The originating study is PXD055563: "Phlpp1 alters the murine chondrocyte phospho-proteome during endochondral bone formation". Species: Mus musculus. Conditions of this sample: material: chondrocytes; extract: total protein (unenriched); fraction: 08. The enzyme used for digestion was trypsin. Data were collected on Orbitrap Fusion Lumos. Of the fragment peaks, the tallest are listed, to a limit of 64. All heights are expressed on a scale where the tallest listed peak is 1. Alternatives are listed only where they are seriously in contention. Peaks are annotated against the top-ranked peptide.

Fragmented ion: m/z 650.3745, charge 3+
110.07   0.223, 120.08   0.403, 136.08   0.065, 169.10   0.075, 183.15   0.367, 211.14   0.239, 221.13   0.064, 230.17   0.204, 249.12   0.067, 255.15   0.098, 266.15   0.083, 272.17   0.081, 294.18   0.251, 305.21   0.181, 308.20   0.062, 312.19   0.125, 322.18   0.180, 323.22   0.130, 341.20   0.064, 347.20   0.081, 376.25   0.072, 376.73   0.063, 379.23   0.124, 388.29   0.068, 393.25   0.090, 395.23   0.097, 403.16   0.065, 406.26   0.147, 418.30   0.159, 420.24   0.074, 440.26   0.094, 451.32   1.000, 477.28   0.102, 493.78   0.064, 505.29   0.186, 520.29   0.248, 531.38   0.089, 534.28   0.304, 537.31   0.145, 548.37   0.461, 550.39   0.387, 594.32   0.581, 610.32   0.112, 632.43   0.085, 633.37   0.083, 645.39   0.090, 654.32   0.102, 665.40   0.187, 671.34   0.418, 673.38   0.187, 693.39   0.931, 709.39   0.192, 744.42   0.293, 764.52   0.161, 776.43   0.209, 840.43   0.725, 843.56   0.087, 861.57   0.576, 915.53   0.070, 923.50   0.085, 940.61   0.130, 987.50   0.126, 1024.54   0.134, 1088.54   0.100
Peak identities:
ion	m/z
imm. F	120.08
int. PL-CO	183.15
int. PL	211.14
int. FT-CO	221.13
int. FT	249.12
int. TPL-H2O	294.18
cleaved tag	305.21
int. TPL	312.19
b1	406.26
y1	451.32
y2	550.39
b3	594.32
a4	665.40
b4	693.39
y4	764.52
b5-CH4SO	776.43
b5	840.43
y5-H2O	843.56
y5	861.57
b6-CH4SO	923.50
b6	987.50
b7-CH4SO	1024.54
b7	1088.54
Peptide call: [TMTpro]-TMGVM[Oxidation]FTPLTVK[TMTpro]
Posterior probability: 99%
Calculated monoisotopic mass: 1948.1023 Da; Precursor error: -0.3 ppm; Share of listed intensity explained: 56%; Source protein: Eukaryotic translation initiation factor 3 subunit F (Eif3f, Q9DCH4); Location: 231-242; Observed mass: 1948.102 Da